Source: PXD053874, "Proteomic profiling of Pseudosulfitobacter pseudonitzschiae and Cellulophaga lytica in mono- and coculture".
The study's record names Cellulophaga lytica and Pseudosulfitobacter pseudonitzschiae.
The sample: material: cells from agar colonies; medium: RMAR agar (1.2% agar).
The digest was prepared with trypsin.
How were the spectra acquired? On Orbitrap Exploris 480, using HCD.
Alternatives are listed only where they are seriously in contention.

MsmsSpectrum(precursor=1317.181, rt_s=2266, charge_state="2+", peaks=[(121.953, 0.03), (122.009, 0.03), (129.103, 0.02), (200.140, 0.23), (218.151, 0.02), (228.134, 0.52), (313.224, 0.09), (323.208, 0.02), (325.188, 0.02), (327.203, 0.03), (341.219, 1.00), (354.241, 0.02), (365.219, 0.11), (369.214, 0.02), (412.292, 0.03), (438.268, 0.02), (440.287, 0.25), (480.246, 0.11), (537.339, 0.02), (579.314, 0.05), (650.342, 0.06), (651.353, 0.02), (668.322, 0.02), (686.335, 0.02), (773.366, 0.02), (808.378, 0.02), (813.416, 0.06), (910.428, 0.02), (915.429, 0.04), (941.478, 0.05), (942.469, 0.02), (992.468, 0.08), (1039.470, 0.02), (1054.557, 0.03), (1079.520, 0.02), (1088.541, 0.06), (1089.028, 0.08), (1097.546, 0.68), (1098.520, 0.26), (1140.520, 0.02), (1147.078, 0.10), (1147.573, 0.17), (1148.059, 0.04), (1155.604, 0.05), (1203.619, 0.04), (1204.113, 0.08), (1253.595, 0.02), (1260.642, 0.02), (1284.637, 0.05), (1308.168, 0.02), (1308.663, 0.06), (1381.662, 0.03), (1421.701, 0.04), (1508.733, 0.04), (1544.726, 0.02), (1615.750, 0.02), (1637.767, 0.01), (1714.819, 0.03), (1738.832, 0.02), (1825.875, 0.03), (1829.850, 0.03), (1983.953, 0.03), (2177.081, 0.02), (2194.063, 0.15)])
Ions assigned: 218.151 = y2, 365.219 = y3, 480.246 = y4, 579.314 = y5, 650.342 = y6, 813.416 = y7, 941.478 = y8, 1054.557 = y9, 1155.604 = y10, 1284.637 = y11, 1421.701 = y12, 1508.733 = y13, 1637.767 = y14, 1738.832 = y15, 1825.875 = y16, 1983.953 = y18, 992.468 = y18 2+, 2194.063 = y20, 1097.546 = y20 2+, 1147.078 = y21 2+, 1203.619 = y22 2+, 228.134 = b2, 341.219 = b3, 440.287 = b4, 537.339 = b5, 129.103 = y1-H2O, 1088.541 = y20-H2O 2+, 1089.028 = y20-NH3 2+, 323.208 = b3-H2O, 200.140 = a2, 313.224 = a3, 412.292 = a4, 1308.168 = p-H2O 2+, 1308.663 = p-NH3 2+, 369.214 = PIGT internal, 1147.573 = y21 2+ M+1, 1204.113 = y22 2+ M+1
Peptide candidates: {"NILVPIGTSTESHETLQYAVDFAK": 0.99}
Modifications: none | Protein match: UspA domain-containing protein (Celly_1213, F0RG75) | Precursor neutral mass: 2632.347 Da